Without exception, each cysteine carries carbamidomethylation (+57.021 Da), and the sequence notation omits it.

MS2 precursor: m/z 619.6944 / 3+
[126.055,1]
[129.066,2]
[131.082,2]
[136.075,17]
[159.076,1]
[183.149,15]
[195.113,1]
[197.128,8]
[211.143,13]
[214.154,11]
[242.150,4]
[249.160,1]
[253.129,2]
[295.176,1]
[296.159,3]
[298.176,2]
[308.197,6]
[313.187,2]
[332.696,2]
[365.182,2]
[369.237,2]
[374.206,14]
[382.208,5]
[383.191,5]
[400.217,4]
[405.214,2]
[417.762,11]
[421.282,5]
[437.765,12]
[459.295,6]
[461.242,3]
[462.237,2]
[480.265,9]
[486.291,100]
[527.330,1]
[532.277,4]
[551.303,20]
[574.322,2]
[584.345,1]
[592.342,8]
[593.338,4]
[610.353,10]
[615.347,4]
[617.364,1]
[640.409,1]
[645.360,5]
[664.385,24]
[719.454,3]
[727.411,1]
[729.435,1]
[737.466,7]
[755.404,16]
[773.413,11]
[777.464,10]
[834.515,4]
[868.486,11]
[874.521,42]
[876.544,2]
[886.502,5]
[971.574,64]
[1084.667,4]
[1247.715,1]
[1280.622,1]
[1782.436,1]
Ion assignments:
253.129  y2
480.265  y4
551.303  y5
664.385  y6
332.696  y6^2
777.464  y7
874.521  y8
437.765  y8^2
971.574  y9
486.291  y9^2
1084.667  y10
1247.715  y11
729.435  y13^2
242.150  b2
313.187  b3
400.217  b4
610.353  b6
773.413  b7
886.502  b8
295.176  b3-H2O
296.159  b3-NH3
382.208  b4-H2O
383.191  b4-NH3
592.342  b6-H2O
593.338  b6-NH3
755.404  b7-H2O
868.486  b8-H2O
214.154  a2
131.082  int AS-CO
159.076  int AS
183.149  int PI-CO
195.113  int PP
211.143  int PI
298.176  int SPI
308.197  int LPP
374.206  int PIY
421.282  int LPPI
584.345  int PIYLP
136.075  immonium Y
Sequence: QIASPIYLPPILAARPH 0.99
Chemical formula: C88H141N23O21
Mass error: -3.2 ppm
Cleavages seen: 12 of 16
Organism: Homo sapiens
Measured neutral mass: 1856.061 Da

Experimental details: Source species: Homo sapiens. The peptide ions were fragmented by HCD.